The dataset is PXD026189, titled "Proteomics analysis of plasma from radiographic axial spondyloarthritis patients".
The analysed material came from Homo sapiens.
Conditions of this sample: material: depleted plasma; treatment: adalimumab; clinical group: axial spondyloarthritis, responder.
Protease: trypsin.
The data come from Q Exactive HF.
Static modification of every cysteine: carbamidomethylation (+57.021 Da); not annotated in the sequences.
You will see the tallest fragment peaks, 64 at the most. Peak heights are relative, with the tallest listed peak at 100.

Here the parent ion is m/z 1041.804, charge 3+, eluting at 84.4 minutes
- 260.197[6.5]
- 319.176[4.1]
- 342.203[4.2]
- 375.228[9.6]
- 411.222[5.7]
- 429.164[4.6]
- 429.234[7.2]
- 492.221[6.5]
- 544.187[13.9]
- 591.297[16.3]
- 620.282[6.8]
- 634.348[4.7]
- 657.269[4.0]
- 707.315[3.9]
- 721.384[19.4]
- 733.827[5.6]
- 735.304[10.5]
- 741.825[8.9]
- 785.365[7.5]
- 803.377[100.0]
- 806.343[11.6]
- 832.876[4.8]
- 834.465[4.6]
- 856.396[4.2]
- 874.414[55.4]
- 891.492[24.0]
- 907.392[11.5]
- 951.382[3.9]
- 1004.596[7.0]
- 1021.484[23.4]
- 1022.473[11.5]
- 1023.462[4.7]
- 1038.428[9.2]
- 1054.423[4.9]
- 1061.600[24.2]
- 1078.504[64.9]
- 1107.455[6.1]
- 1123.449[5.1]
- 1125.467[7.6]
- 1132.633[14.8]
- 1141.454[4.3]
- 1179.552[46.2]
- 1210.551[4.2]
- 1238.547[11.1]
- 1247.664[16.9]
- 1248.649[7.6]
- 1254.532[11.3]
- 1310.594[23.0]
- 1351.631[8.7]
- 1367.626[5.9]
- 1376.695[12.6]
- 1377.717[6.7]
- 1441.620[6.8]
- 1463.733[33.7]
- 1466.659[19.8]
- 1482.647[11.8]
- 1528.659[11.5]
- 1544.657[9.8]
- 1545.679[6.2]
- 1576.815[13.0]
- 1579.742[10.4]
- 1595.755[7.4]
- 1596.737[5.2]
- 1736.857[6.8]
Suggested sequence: YRGDQDATMSILDISM[Oxidation]MTGFAPDTDDLK, probability 75%; or YRGDQDATM[Oxidation]SILDISMMTGFAPDTDDLK, probability 20%
Too few site-determining ions to place the modification firmly.
Protein: Complement C3 (C3, P01024)
Labelled peaks, assuming the first: y2 (260.20), internal ILD (342.20), y3 (375.23), internal PDTD (429.16), internal SILD (429.23), b4 (492.22), internal PDTDD (544.19), y5 (591.30), b5 (620.28), internal PDTDDL (657.27), a6 (707.32), b13^2+ (733.83), b6 (735.30), y7-H2O (785.37), y7 (803.38), b7 (806.34), y8-H2O (856.40), y8 (874.41), b8 (907.39), y9 (1021.48), b18^2+ (1023.46), b9 (1038.43), y10 (1078.50), b10-H2O (1107.46), b10 (1125.47), y11 (1179.55), a11 (1210.55), b11 (1238.55), y12 (1310.59), b12 (1351.63), b13 (1466.66), y14 (1544.66), b14 (1579.74)